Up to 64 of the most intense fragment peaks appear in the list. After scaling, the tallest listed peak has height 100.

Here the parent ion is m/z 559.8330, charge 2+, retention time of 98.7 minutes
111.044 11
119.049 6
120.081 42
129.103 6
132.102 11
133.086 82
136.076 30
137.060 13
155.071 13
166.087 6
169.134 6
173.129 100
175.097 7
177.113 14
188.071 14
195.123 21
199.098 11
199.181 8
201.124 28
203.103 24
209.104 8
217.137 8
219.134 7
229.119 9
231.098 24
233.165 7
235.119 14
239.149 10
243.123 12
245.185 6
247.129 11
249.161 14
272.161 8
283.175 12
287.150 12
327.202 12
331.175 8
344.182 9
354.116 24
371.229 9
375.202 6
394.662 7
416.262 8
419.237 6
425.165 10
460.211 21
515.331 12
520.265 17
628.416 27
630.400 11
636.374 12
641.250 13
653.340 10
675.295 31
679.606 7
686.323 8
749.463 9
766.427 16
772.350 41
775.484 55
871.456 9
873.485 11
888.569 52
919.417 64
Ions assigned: y(1) at 132.102, y(3) at 416.262, y(4) at 515.331, y(5) at 628.416, y(6) at 775.484, y(7) at 888.569, b(2) at 231.098, b(3) at 344.182, a(2) at 203.103, F immonium at 120.081
Candidates:
1. TELFIVRQL (0.99)
Modifications: none; Share of listed intensity explained: 23%; Bonds covered: 6 of 8; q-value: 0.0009; Protein: Protein zyg-11 homolog B (ZYG11B, Q9C0D3); Position in protein: 489-497; Measured neutral mass: 1117.651 Da; Stretches of unproven order: T1-E2, R7-Q8

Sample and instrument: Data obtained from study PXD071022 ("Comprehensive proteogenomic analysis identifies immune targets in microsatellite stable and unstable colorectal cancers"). The sample was taken from Homo sapiens. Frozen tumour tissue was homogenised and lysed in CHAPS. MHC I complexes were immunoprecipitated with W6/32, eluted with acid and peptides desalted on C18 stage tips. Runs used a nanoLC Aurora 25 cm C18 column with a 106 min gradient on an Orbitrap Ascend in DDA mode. Proteolytic digestion was not part of the sample preparation. Spectrometer: Orbitrap Ascend.